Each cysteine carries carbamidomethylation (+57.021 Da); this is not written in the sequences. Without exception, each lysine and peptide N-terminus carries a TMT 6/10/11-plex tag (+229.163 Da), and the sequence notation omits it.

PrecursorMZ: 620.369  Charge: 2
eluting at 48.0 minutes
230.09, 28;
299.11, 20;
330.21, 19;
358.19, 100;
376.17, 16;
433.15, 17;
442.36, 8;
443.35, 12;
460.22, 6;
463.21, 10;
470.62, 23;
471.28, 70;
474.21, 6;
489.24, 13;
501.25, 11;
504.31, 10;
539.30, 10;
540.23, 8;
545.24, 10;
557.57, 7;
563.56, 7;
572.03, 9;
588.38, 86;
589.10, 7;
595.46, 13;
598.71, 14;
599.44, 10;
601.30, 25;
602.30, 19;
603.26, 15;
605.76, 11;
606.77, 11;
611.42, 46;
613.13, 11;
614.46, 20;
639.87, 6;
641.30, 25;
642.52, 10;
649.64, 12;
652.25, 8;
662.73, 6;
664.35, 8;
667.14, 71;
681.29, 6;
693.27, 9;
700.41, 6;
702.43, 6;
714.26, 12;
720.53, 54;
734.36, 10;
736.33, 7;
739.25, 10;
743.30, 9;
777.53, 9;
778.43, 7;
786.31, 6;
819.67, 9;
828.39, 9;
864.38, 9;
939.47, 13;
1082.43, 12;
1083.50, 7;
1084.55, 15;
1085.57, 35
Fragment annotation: 358.19 -> y1-H2O | 376.17 -> y1 | 463.21 -> y2 | 470.62 -> y6^2 | 501.25 -> b3 | 611.42 -> p-H2O^2 | 664.35 -> b4 | 739.25 -> y4 | 777.53 -> b5 | 864.38 -> b6 | 939.47 -> y6
Peptide matches:
1. AAEYISK: more likely than not
Observed mass: 1238.723 Da

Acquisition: The sample was obtained from Homo sapiens. Digestion of the proteins employed trypsin. For these measurements the instrument was Orbitrap Fusion and fragmentation was done by CID. Fragment m/z values are accurate only to about 0.5.